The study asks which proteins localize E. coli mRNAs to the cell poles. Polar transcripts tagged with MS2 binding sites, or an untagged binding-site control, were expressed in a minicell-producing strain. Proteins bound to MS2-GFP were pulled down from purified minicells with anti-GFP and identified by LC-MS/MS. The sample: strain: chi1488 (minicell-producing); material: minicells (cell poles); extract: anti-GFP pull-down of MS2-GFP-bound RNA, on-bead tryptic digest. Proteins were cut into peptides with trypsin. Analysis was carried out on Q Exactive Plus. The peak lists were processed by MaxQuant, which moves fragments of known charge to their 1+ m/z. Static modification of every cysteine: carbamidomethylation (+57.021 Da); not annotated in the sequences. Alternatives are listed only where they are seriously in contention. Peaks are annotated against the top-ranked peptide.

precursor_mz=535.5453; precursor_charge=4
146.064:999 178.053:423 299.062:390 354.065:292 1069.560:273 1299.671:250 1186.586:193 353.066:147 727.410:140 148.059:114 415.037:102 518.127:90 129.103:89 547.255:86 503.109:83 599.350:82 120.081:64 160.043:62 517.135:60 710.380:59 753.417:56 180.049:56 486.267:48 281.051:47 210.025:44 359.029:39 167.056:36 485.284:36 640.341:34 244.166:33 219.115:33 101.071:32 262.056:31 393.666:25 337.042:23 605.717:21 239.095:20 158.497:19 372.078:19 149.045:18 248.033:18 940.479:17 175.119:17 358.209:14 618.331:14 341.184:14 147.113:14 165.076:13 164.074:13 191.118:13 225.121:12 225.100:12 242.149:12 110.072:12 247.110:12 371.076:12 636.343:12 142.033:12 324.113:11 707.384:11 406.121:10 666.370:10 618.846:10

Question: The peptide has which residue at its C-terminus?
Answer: Lysine [K].

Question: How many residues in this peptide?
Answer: The peptide is 19 residues long.

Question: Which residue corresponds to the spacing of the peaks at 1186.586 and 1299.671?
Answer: gap=113.085; residue=leucine or isoleucine (L/I); residue mass=113.084

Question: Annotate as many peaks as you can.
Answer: b12 1299.67 | b11 1186.59 | y6 727.41 | y1-H2O 129.10 | b5 547.26 | y5 599.35 | y6-NH3 710.38 | y4 486.27 | y2 244.17 | a2 219.12 | imm(Q) 101.07 | y3 358.21 | y3-NH3 341.18 | y1 147.11 | b2 247.11

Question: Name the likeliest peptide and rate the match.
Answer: M[+15.9949]VGKDPRSDIALIQIQNPK
Confidence: 0.99
Other possibilities: none

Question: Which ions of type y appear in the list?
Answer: y1, y2, y3, y4, y5 and y6.

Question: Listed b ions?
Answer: b2, b5, b11 and b12.